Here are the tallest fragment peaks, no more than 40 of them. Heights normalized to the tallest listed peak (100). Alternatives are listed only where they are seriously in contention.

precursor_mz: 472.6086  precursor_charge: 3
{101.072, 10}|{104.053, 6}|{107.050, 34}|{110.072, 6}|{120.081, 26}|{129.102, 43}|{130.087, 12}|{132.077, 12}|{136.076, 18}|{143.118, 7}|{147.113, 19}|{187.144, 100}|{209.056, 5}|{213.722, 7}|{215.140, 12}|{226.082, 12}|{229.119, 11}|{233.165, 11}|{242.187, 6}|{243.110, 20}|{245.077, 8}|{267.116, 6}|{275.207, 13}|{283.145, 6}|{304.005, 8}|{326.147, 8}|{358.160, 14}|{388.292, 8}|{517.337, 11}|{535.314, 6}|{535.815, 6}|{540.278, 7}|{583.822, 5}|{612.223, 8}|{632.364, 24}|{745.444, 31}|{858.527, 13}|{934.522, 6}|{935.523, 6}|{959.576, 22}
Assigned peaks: 101.072 -> imm. Q; 129.102 -> y1-18; 130.087 -> y1-17; 147.113 -> y1; 187.144 -> a2; 215.140 -> b2; 229.119 -> int. LD; 242.187 -> int. LK; 243.110 -> int. NQ; 245.077 -> int. DE; 275.207 -> y2; 358.160 -> int. LDE; 388.292 -> y3; 517.337 -> y4; 535.314 -> y9-18^2; 535.815 -> y9-17^2; 540.278 -> b5-18; 632.364 -> y5; 745.444 -> y6; 858.527 -> y7; 959.576 -> y8
Plausible peptides:
* TLNQTILDELKK: 99%
Modifications: none; Chemical formula: C62H110N16O21; Precursor error: +0.6 ppm; Matched intensity: 67%; Cleavages seen: 9 of 11; Protein: Periplasmic protein (HCBAA847_1321, A0AAI8MNI8); Residues: 122-133; Precursor neutral mass: 1414.804 Da; Residues the ladder does not order: T1-L2, N3-Q4

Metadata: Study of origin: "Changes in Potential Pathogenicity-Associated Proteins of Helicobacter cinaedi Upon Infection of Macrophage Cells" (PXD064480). The sample was taken from Helicobacter cinaedi CCUG 18818 = ATCC BAA-847. Recorded for this sample: strain: ATCC BAA-847. Enzyme used for proteolysis: trypsin. The measurements were made on Q Exactive HF.